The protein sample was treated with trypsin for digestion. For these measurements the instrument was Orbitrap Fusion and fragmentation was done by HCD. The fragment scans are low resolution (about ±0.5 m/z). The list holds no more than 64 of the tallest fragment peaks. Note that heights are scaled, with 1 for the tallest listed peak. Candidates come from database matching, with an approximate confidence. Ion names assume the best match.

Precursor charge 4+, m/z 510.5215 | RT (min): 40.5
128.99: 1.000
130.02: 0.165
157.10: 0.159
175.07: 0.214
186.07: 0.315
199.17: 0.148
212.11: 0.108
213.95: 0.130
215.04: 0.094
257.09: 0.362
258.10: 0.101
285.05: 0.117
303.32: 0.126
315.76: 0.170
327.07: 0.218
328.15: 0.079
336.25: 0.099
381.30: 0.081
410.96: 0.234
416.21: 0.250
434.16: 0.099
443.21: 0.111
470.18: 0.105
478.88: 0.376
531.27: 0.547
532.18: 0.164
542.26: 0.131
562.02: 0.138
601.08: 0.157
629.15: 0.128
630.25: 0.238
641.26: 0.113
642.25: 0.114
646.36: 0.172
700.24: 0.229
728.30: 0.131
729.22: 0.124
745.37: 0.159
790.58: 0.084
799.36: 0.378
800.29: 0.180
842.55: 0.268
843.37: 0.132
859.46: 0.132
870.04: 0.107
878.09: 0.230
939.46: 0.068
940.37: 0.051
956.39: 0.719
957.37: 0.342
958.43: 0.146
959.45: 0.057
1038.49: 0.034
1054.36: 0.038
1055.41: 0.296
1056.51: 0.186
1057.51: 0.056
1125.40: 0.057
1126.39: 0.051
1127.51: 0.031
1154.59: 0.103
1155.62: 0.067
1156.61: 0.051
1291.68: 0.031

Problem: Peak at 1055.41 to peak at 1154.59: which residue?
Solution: Gap 99.18: valine (V), residue mass 99.07.

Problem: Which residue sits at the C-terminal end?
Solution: Residue: arginine (R).

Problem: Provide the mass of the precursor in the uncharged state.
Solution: It comes to 2038.057 Da, via (m/z − 1.00728) × 4.

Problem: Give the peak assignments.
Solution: 128.99 -> b2, 157.10 -> y1-H2O, 175.07 -> y1, 186.07 -> b3, 257.09 -> a4, 285.05 -> b4, 315.76 -> y5²⁺, 416.21 -> y3, 434.16 -> b10-H2O²⁺, 443.21 -> b6, 478.88 -> y8²⁺, 531.27 -> y4, 532.18 -> y4 iso1, 542.26 -> b12²⁺, 562.02 -> y15³⁺, 629.15 -> b8-H2O, 630.25 -> y5, 646.36 -> y11²⁺, 728.30 -> y6-NH3, 745.37 -> y6, 799.36 -> y14²⁺, 842.55 -> y15²⁺, 859.46 -> y7, 878.09 -> y16²⁺, 939.46 -> y8-NH3, 940.37 -> y8-NH3 iso1, 956.39 -> y8, 957.37 -> y8 iso1, 1038.49 -> y9-NH3, 1055.41 -> y9, 1056.51 -> y9 iso1, 1154.59 -> y10, 1155.62 -> y10 iso1, 1291.68 -> y11

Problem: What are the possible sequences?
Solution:
- AGGVASGFTHVVPNDVDIKR (prob. 99%)

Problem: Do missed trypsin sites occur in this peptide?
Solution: After K19; 1 in total.